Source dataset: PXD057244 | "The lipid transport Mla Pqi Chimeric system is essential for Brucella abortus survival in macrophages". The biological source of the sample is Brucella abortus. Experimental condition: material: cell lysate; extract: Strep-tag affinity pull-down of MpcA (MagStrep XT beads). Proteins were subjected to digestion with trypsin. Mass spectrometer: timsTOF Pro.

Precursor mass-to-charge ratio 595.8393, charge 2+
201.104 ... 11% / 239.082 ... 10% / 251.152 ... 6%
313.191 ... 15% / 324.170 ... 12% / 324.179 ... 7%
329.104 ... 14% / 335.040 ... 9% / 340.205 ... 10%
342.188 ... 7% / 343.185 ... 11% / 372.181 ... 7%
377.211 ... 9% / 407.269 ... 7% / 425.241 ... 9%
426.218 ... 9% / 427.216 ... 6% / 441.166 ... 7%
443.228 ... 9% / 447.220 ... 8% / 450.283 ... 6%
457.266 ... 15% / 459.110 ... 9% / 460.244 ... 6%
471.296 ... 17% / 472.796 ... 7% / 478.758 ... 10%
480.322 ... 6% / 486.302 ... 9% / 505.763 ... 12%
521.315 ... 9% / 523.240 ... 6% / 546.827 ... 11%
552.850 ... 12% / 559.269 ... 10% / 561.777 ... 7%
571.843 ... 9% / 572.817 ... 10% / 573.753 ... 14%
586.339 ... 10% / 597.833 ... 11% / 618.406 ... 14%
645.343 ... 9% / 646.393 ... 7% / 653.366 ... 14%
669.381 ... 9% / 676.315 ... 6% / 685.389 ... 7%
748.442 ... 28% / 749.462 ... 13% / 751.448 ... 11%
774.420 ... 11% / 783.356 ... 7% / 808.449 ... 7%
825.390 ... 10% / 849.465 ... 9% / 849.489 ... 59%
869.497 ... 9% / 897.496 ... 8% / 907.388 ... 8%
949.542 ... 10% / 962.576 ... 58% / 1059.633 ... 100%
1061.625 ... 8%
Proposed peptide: MPITMPLLFK - confident
Precursor error: +3.1 ppm
Intensity explained: 44%
From protein: TonB-dependent receptor (BruAb1_1655, Q57BK9)
Position in protein: 274-283
Measured neutral mass: 1189.664 Da
Order not shown by the fragments: M5-L7, F9-K10
Peak labels:
- y(3), 407.269
- y(6), 748.442
- y(7), 849.489
- y(7) 2+, 425.241
- y(8), 962.576
- y(9), 1059.633
- b(3), 342.188
- b(4), 443.228
- b(8), 897.496
- y(9)-H2O 2+, 521.315
- b(3)-H2O, 324.170
- a(2), 201.104
- a(8), 869.497
- PLLF internal, 471.296
- PITMPL internal, 653.366